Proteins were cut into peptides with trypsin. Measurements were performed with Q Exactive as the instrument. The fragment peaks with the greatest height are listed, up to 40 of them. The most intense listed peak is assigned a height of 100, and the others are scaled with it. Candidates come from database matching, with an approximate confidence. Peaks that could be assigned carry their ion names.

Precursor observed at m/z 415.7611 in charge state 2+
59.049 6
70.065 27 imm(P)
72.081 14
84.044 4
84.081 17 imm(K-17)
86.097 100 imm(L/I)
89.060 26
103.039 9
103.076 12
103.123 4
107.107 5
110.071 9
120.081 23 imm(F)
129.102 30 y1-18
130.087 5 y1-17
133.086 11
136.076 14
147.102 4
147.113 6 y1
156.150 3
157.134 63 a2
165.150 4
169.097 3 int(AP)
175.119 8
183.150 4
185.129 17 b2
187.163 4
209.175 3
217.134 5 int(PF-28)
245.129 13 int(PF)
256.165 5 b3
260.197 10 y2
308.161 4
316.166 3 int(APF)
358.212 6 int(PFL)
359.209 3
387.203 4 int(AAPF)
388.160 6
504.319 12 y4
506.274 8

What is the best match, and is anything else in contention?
{"ALAAPFLK": "99%"}

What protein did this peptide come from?
Importin-alpha re-exporter, putative (BN1205_056990, A0A125YW03), residues 608 to 615.

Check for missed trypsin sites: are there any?
It has none.

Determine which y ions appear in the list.
y1, y2 and y4.

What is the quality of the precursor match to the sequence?
That is an error of +1.8 ppm, since the calculated m/z is 415.7604.